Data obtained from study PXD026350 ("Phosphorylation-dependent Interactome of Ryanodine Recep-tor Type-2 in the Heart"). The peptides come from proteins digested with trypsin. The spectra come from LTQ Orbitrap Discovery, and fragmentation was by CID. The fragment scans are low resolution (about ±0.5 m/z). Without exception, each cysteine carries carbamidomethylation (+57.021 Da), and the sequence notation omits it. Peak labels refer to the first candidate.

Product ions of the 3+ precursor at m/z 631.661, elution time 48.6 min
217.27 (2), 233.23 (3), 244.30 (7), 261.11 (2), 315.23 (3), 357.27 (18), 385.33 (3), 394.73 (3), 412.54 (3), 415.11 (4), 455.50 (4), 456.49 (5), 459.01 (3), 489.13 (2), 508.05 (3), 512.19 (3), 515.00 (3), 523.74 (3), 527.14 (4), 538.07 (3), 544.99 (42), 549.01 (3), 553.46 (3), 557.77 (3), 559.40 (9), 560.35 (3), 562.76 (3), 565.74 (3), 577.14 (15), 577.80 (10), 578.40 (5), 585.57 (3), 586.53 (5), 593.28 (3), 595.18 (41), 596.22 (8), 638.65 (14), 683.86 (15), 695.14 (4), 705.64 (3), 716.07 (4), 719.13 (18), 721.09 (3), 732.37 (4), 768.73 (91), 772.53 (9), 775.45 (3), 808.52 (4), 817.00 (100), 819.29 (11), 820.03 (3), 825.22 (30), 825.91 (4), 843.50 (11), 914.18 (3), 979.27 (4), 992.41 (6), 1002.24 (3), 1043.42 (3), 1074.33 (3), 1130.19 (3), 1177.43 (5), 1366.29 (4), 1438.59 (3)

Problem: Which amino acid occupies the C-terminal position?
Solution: Residue: lysine (K).

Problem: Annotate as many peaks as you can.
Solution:
y2 +PK: 244.30
y3 +L: 357.27
y4 +V: 456.49
y7 +YEA: 819.29
y14 2+: 768.73
y15 2+ +P: 817.00
b2 +FL: 261.11
b4 +PP: 455.50
b7 +PGY: 772.53
b8 +A: 843.50
b12 2+: 683.86
b15 2+ +AVL: 825.22
a2: 233.23

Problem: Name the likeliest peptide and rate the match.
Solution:
1. FLPPPGYAACYEAVLPK, 99%

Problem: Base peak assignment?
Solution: The annotation at m/z 817.00 is y15 2+, which stands for the last 15 residues (PPPGYAACYEAVLPK), charge 2+.